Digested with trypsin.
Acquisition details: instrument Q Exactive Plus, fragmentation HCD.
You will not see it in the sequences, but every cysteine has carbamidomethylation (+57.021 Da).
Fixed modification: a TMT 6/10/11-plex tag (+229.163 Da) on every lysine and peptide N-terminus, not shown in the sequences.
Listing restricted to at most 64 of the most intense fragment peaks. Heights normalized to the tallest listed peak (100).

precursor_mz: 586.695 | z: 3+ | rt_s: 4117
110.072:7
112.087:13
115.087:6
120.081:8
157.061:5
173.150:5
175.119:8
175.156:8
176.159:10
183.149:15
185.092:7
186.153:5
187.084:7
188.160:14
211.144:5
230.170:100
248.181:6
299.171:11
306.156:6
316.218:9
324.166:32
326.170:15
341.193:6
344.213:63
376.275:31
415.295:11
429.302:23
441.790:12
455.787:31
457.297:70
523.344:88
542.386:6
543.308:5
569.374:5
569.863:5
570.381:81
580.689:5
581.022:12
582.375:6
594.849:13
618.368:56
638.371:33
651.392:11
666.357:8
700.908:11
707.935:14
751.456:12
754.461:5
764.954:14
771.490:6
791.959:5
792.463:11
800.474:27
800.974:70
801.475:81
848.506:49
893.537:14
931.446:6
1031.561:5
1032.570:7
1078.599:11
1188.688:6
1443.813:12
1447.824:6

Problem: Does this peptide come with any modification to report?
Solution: No modifications to list.

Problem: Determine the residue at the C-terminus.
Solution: K, lysine.

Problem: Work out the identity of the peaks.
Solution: 376.275 -> y1+, 523.344 -> y2+, 638.371 -> y3+, 751.456 -> y4+, 848.506 -> y5+, 1188.688 -> y8+, 594.849 -> y8++, 651.392 -> y9++, 707.935 -> y10++, 344.213 -> b1+, 457.297 -> b2+, 570.381 -> b3+, 754.461 -> b5+, 455.787 -> b6++, 618.368 -> b9++, 893.537 -> b6-NH3+, 316.218 -> a1+, 429.302 -> a2+, 542.386 -> a3+, 580.689 -> precursor-H2O+++, 581.022 -> precursor-NH3+++, 183.149 -> LP-CO internal, 185.092 -> PS internal, 211.144 -> LP internal, 326.170 -> PLD internal, 341.193 -> PSR internal, 666.357 -> PSRPLD internal, 112.087 -> Imm-R-NH3, 120.081 -> Imm-F, 230.170 -> cleaved tag

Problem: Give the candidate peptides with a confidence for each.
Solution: NILPSRPLDFK (prob. 99%)

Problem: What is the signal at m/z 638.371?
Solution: m/z 638.371 is identified as y3+, representing the last 3 residues (DFK), charge 1+.

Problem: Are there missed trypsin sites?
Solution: No missed cleavages.

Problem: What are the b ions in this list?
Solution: b1, b2, b3, b5, b6 and b9.